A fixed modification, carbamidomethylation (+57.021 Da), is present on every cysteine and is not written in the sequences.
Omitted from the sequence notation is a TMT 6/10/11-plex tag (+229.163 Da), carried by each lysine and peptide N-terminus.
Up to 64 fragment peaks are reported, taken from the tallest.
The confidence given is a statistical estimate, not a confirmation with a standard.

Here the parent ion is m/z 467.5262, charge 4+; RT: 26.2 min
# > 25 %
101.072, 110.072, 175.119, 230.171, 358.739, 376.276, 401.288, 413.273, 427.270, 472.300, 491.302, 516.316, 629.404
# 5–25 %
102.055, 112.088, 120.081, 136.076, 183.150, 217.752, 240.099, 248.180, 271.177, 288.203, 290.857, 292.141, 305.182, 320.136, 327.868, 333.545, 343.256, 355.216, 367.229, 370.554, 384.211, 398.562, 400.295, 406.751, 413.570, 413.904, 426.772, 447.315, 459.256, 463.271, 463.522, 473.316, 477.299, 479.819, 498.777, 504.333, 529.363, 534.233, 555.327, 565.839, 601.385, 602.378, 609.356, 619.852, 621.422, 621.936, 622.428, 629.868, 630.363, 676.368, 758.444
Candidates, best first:
1. KEHQQELDILR | 99%
Modifications: only the fixed ones; Molecular formula: C76[13C]8H141N21[15N]2O24; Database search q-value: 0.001
Labelled peaks:
- imm(H), 110.072
- b3++, 427.270
- y1, 175.119
- cleaved tag, 230.171
- y4, 516.316
- imm(Q), 101.072
- b2++, 358.739
- y5, 629.404
- y3, 401.288
- b4++, 491.302
- y6, 758.444
- precursor-NH3++++, 463.271
- b4+++, 327.868
- precursor-NH3++++ isotope, 463.522
- b6++, 619.852
- y2, 288.203
- b5++, 555.327
- b5+++, 370.554
- y2-NH3, 271.177
- b6+++ isotope, 413.904
- y8-H2O++, 498.777
- b6+++, 413.570
- imm(E), 102.055
- imm(R-NH3), 112.088

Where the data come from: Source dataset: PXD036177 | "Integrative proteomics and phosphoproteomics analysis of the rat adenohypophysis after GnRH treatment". The sample was sourced from Rattus norvegicus. Sample conditions: material: adenohypophysis; multiplexed conditions: negative control and GnRH (gonadorelin) treated. Digestion was done with trypsin. Data were collected with HCD fragmentation on Q Exactive HF.